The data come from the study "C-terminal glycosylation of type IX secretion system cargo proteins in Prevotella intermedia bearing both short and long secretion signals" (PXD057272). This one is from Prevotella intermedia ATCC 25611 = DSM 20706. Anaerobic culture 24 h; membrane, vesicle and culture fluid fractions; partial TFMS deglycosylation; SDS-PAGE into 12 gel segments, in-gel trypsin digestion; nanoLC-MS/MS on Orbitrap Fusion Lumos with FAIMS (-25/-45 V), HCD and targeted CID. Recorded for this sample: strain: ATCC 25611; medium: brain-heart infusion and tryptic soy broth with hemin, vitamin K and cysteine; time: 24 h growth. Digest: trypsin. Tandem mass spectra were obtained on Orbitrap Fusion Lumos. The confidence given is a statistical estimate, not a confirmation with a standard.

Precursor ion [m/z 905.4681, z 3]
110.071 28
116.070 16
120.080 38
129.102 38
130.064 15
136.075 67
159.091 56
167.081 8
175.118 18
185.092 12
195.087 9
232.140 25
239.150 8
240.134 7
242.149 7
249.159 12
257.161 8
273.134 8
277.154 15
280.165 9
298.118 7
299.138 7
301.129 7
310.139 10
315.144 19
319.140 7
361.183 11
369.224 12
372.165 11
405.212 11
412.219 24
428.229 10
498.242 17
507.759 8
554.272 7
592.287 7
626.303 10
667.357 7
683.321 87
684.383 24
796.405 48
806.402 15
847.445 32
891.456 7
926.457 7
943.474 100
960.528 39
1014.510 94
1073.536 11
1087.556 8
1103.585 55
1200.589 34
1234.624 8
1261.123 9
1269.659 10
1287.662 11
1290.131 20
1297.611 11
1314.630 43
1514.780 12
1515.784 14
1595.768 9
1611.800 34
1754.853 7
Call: KQWQIYIE(me)PSINWAFLGQHEGR
Chance of being right: 0.90
Elemental formula: C127H184N34O33 | Calculated monoisotopic mass: 2713.3765 Da | Bonds covered: 17 of 21 | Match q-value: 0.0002 | Neutral mass: 2713.382 Da
Labelled peaks: imm(H) 110.071 | b2-H2O²⁺ 120.080 | imm(Y) 136.075 | imm(W) 159.091 | internal PS-H2O 167.081 | y1 175.118 | internal PS 185.092 | y2 232.140 | b2-H2O 239.150 | b2-NH3 240.134 | internal QI 242.149 | internal IY-CO 249.159 | b2 257.161 | internal NW-CO 273.134 | internal IY 277.154 | internal NW 301.129 | internal QW 315.144 | y3 361.183 | internal NWA 372.165 | internal QIY 405.212 | internal PSIN 412.219 | internal WQI 428.229 | y4 498.242 | y9²⁺ 507.759 | b4-NH3 554.272 | y10-NH3²⁺ 592.287 | y5 626.303 | b5-NH3 667.357 | y6 683.321 | b5 684.383 | y7 796.405 | y14²⁺ 806.402 | b6 847.445 | y8 943.474 | b7 960.528 | y9 1014.510 | b8 1103.585 | y10 1200.589 | b10-H2O 1269.659 | b10 1287.662 | y11-NH3 1297.611 | y11 1314.630 | y14 1611.800 | y15 1754.853